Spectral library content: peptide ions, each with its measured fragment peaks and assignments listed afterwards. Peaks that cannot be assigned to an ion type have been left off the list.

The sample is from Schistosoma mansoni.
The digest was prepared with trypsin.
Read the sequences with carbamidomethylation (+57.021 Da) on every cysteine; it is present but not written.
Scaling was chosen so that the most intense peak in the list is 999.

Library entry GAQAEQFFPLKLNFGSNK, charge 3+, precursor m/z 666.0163
1117.637 <999> y10
779.403 <344> y7
329.146 <296> internal-QAE
1264.699 <258> y11
907.498 <251> y8
257.124 <229> b3
147.113 <151> y1
261.156 <133> y2
240.098 <120> b3-NH3
1100.610 <87> y10-NH3
552.281 <81> y5
440.178 <80> b5-NH3
1099.625 <79> y10-H2O
339.240 <68> internal-PLK
476.215 <64> internal-AEQF
405.210 <62> y4
405.178 <62> internal-EQF
387.167 <60> internal-EQF-H2O
713.436 <57> internal-PLKLNF
328.162 <39> b4
457.204 <39> b5
Confidence: 0.99

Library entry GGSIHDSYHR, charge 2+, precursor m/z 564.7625
814.361 <999> y6
677.300 <958> y5
110.071 <578> imm. H
86.097 <551> imm. L/I
562.273 <500> y4
175.119 <357> y1
202.083 <148> b3
253.093 <120> internal-HD
297.156 <36> b4-H2O
184.072 <33> b3-H2O
295.151 <29> y2-NH3
Confidence: 0.99

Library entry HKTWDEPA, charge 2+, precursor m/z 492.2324
187.108 <999> y2
70.065 <598> imm. P
110.071 <329> imm. H
84.081 <164> imm. K-NH3
266.161 <138> b2
797.355 <109> b6
248.151 <54> b2-H2O
102.055 <53> imm. E
90.055 <41> y1
84.045 <40> imm. E-H2O
668.317 <38> b5
288.134 <35> internal-TW
159.092 <32> imm. W
779.344 <32> b6-H2O
650.304 <26> b5-H2O
367.207 <17> b3
Confidence: 0.95

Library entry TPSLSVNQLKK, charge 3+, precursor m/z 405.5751
84.082 <999> imm. K-NH3
129.103 <874> y1-H2O
816.494 <729> y7
86.097 <566> imm. L/I
630.394 <355> y5
171.113 <220> a2
84.044 <208> imm. Q-NH3
87.056 <182> imm. N
147.113 <176> y1
130.086 <168> y1-NH3
199.108 <150> b2
388.291 <149> y3
385.208 <147> internal-PSLS
729.463 <145> y6
613.365 <137> y5-NH3
468.246 <133> b5-H2O
499.322 <124> y4-NH3
1016.607 <116> y9
275.208 <111> y2
929.580 <97> y8
516.350 <91> y4
101.072 <86> imm. Q
799.469 <81> y7-NH3
356.194 <76> internal-NQL
280.166 <75> internal-PSL-H2O
486.256 <65> b5
298.177 <53> internal-PSL
Confidence: 0.99